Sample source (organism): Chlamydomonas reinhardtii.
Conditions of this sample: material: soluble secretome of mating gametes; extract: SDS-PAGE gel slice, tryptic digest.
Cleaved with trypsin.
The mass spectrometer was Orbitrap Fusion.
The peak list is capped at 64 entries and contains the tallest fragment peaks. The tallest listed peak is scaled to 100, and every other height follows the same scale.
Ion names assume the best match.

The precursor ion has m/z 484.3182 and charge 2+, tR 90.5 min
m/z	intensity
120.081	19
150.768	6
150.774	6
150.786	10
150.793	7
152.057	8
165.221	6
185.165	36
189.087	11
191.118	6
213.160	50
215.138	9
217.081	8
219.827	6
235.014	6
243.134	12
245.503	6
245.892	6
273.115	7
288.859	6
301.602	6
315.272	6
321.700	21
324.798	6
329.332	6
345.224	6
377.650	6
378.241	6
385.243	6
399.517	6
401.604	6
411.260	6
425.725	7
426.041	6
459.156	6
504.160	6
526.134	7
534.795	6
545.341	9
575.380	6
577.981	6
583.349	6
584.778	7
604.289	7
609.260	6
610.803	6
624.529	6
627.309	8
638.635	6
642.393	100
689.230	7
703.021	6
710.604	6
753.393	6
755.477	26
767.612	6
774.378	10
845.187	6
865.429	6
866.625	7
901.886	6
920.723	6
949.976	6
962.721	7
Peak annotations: 185.165 [a2], 213.160 [b2], 321.700 [y6 2+], 345.224 [y3], 378.241 [y7 2+], 411.260 [internal LPTV], 545.341 [y5], 642.393 [y6], 755.477 [y7]
ID: VLLPTVLGR (confidence 98%)
PTMs: none
Molecular formula: C45H82N12O11
Intensity explained: 41%
Protein: C2 NT-type domain-containing protein (CHLRE_10g446000v5, A0A2K3DAU8)
Species: Chlamydomonas reinhardtii
Residues whose order the peaks leave open: V1-L2, T5-V6, L7-R9